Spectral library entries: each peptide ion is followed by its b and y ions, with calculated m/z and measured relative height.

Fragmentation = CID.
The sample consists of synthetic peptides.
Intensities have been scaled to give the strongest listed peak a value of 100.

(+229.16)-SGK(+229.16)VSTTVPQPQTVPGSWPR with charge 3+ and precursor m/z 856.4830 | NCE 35
1448.765 ... 1 y13
1443.857 ... 7 b10
1349.696 ... 55 y12
1252.643 ... 2 y11
1218.746 ... 36 b8
1126.123 ... 30 y19^2
1124.585 ... 48 y10
1119.677 ... 6 b7
1055.599 ... 1 b17^2
1027.532 ... 2 y9
1018.630 ... 1 b6
935.046 ... 12 b14^2
917.582 ... 1 b5
899.473 ... 9 y8
885.512 ... 5 b13^2
834.988 ... 9 b12^2
830.550 ... 2 b4
825.934 ... 1 y15^2
798.426 ... 5 y7
724.886 ... 2 y13^2
722.432 ... 32 b10^2
699.357 ... 35 y6
675.352 ... 11 y12^2
658.403 ... 4 b9^2
609.877 ... 100 b8^2
602.305 ... 2 y5
562.796 ... 17 y10^2
560.342 ... 35 b7^2
509.818 ... 7 b6^2
459.295 ... 3 b5^2
458.251 ... 1 y3
415.779 ... 2 b4^2

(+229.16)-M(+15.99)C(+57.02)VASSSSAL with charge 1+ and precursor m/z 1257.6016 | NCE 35
1126.507 ... 100 b9
1055.470 ... 49 b8
968.438 ... 31 b7
881.403 ... 28 y9
794.374 ... 25 b5
707.342 ... 30 b4
636.305 ... 19 b3
537.236 ... 7 b2
377.206 ... 2 b1

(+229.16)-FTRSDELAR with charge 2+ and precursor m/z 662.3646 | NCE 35
1149.610 ... 28 b8
1078.573 ... 2 b7
965.489 ... 21 b6
947.490 ... 4 y8
836.446 ... 100 b5
721.419 ... 5 b4
690.342 ... 8 y6
634.387 ... 14 b3
603.310 ... 7 y5
575.309 ... 18 b8^2
539.790 ... 5 b7^2
488.283 ... 93 y4
483.248 ... 4 b6^2
478.286 ... 3 b2
474.249 ... 3 y8^2
418.727 ... 12 b5^2
377.239 ... 5 b1
359.240 ... 32 y3
246.156 ... 2 y2

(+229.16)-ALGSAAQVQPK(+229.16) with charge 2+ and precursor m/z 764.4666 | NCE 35
1227.726 ... 10 y10
1152.657 ... 2 b10
1114.642 ... 13 y9
1057.620 ... 8 y8
1055.605 ... 66 b9
970.588 ... 8 y7
927.546 ... 38 b8
899.551 ... 15 y6
828.514 ... 41 y5
700.456 ... 32 y4
629.382 ... 16 b5
614.367 ... 1 y10^2
601.387 ... 17 y3
558.345 ... 12 b4
473.328 ... 100 y2
471.313 ... 7 b3
414.761 ... 2 y5^2
414.291 ... 11 b2
376.276 ... 12 y1
301.207 ... 9 b1

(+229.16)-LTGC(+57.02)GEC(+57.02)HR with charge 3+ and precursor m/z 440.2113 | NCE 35
1007.449 ... 7 b7
847.418 ... 18 b6
818.303 ... 3 y6
718.376 ... 31 b5
661.354 ... 40 b4
658.273 ... 77 y5
601.251 ... 27 y4
572.758 ... 36 b8^2
501.323 ... 71 b3
488.690 ... 11 y8^2
472.209 ... 100 y3
444.302 ... 13 b2
409.655 ... 65 y6^2
343.254 ... 30 b1
329.640 ... 35 y5^2
312.178 ... 37 y2
301.129 ... 6 y4^2
236.608 ... 25 y3^2
175.119 ... 48 y1
156.593 ... 5 y2^2

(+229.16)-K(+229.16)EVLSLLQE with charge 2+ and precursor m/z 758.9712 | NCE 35
1241.823 ... 19 b7
1128.739 ... 11 b6
1015.655 ... 7 b5
928.623 ... 11 b4
815.539 ... 7 b3
801.472 ... 1 y7
716.471 ... 4 b2
702.403 ... 3 y6
685.445 ... 100 b8^2
621.415 ... 53 b7^2
587.428 ... 32 b1
564.873 ... 72 b6^2
508.331 ... 37 b5^2
464.815 ... 13 b4^2
389.203 ... 2 y3
276.119 ... 1 y2

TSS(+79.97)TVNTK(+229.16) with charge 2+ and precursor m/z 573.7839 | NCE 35
958.481 ... 3 y6
791.482 ... 9 y5
771.292 ... 6 b7
690.435 ... 22 y4
670.244 ... 10 b6
591.366 ... 100 y3
556.201 ... 99 b5
523.260 ... 11 y7^2
479.744 ... 13 y6^2
477.323 ... 40 y2
457.133 ... 7 b4
396.245 ... 3 y5^2
376.276 ... 59 y1
356.085 ... 4 b3
345.721 ... 3 y4^2
189.087 ... 4 b2

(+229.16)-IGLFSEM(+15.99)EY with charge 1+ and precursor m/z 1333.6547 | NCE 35
1152.581 ... 100 b8
1023.538 ... 35 b7
991.408 ... 23 y8
934.386 ... 8 y7
876.503 ... 79 b6
821.302 ... 3 y6
747.460 ... 23 b5
660.428 ... 28 b4
513.360 ... 28 b3
458.159 ... 5 y3
400.276 ... 5 b2

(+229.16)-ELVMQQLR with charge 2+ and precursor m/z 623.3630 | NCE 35
1071.607 ... 28 b7
958.523 ... 52 b6
887.513 ... 71 y7
830.464 ... 42 b5
774.429 ... 44 y6
702.406 ... 55 b4
675.361 ... 40 y5
571.365 ... 100 b3
544.320 ... 15 y4
472.297 ... 47 b2
444.260 ... 7 y7^2
416.262 ... 7 y3
387.718 ... 5 y6^2
359.213 ... 48 b1
338.184 ... 1 y5^2
288.203 ... 4 y2
272.664 ... 1 y4^2
175.119 ... 2 y1